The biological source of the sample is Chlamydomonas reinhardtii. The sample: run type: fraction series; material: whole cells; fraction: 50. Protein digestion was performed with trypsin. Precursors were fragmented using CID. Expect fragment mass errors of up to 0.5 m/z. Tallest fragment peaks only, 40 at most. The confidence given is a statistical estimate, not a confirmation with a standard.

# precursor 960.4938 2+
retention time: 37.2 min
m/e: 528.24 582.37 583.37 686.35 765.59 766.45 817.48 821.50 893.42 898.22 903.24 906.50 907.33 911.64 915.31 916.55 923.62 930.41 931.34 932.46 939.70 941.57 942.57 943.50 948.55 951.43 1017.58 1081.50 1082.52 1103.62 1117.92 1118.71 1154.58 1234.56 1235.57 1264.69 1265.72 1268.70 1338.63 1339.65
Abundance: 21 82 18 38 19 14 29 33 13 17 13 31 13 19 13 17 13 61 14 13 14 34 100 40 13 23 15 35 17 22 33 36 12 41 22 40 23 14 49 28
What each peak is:
b6: 528.24
y6: 582.37
y6 isotope: 583.37
y9: 821.50
b10: 941.57
prec-H2O++: 951.43
b12-H2O: 1081.50
y14: 1264.69
y14 isotope: 1265.72
b15: 1338.63
b15 isotope: 1339.65
Match: [+42.0106]-AGASQAQPSTSAPAAPPGALK, probability 90%
PTMs: acetylation on the N-terminus
Backbone bonds with an ion: 5 of 20
Protein's organism: Chlamydomonas reinhardtii
Neutral mass: 1918.973 Da